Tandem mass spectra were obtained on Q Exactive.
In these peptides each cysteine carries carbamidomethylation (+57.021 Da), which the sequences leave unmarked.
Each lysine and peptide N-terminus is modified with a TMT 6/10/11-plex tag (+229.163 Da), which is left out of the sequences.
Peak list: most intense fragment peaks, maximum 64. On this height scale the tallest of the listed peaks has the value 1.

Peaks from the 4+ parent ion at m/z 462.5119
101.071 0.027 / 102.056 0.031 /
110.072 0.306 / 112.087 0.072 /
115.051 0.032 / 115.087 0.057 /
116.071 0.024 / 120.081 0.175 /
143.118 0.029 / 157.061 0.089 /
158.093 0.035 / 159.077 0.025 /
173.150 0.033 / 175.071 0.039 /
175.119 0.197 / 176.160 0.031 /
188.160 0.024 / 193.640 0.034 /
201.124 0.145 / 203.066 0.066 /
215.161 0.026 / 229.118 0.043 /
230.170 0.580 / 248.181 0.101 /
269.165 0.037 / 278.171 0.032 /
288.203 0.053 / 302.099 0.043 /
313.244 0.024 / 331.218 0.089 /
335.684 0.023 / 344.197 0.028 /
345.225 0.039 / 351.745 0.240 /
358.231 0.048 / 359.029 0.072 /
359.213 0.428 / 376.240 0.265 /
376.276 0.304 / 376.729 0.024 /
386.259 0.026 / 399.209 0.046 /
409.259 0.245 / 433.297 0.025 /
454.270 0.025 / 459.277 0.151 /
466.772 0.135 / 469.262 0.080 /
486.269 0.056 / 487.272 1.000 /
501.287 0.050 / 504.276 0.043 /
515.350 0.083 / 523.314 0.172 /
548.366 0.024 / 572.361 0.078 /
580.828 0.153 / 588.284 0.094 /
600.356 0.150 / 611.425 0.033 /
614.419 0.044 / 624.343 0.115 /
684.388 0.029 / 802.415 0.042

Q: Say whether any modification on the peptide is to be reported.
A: No, none to report.

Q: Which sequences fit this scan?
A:
1. EQISDIDDAVRK (confidence 0.99)

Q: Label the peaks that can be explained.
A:
376.276: y(1)
351.745: y(4)^2
409.259: y(5)^2
466.772: y(6)^2
523.314: y(7)^2
580.828: y(8)^2
624.343: y(9)^2
359.213: b(1)
487.272: b(2)
600.356: b(3)
802.415: b(5)
515.350: y(2)-NH3
614.419: y(3)-NH3
469.262: b(2)-H2O
331.218: a(1)
459.277: a(2)
572.361: a(3)
175.071: SD-CO internal
201.124: IS internal
203.066: SD internal
229.118: DI internal
302.099: DDA internal
101.071: immonium Q
102.056: immonium E
112.087: immonium R-NH3
230.170: tag ion